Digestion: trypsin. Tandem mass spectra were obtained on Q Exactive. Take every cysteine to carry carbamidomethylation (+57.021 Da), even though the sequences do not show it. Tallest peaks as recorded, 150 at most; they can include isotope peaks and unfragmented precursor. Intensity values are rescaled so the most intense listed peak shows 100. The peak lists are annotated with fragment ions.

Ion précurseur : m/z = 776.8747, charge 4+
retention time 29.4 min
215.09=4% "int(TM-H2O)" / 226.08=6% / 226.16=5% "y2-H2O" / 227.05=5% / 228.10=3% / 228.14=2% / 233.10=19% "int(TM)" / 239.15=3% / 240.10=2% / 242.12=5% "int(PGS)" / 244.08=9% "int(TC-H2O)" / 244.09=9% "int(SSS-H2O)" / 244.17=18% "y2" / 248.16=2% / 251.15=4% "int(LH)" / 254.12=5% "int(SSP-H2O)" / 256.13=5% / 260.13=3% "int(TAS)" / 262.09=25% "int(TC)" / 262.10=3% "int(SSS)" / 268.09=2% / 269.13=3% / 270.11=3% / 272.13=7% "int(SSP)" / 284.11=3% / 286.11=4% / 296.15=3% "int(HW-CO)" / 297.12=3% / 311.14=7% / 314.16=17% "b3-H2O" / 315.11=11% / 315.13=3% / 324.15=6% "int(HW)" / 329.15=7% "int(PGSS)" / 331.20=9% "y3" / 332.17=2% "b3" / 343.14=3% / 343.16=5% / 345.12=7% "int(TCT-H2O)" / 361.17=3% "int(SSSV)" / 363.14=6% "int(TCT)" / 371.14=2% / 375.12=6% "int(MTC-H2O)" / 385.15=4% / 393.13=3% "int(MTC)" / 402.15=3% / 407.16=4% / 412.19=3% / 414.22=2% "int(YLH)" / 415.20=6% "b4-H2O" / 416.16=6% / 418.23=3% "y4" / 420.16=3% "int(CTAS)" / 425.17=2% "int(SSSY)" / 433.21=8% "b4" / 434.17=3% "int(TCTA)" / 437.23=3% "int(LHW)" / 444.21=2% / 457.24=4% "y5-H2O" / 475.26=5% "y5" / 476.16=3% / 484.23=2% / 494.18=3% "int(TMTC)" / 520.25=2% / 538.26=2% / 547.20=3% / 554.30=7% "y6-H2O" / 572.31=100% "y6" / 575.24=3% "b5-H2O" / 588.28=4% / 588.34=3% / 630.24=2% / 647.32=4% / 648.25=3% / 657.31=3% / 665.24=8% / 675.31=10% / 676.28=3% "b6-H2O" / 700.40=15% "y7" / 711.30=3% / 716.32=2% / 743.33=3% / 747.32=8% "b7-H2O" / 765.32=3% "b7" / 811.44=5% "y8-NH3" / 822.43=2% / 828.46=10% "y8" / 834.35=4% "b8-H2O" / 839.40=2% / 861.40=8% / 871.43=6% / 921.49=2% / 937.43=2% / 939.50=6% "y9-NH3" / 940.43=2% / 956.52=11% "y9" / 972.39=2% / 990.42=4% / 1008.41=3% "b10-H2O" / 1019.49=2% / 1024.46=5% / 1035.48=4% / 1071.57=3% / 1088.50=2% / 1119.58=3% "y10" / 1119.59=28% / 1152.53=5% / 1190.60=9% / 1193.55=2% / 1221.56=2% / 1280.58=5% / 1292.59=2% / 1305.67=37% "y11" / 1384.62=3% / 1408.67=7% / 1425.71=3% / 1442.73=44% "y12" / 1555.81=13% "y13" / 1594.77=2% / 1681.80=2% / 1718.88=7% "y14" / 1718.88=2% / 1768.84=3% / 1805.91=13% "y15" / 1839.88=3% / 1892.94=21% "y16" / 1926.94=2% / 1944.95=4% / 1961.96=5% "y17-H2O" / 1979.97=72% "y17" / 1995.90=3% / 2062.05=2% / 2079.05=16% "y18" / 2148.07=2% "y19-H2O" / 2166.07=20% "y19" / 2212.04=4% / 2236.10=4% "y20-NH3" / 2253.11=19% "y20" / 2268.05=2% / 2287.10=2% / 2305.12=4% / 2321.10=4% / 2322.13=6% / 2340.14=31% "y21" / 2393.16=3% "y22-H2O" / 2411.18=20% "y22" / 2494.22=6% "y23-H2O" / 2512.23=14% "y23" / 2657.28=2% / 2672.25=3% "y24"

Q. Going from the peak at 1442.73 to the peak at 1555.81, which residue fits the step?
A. The gap amounts to 113.08; the matching residue is leucine or isoleucine (L/I) at residue mass 113.08.

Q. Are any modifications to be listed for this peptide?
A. No, none to report.

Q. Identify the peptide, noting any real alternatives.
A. VTMTCTASSSVSSSYLHWYQQKPGSSPK
Est. probability: 0.90
Could also be: none found

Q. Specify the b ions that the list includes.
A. b3, b4 and b7.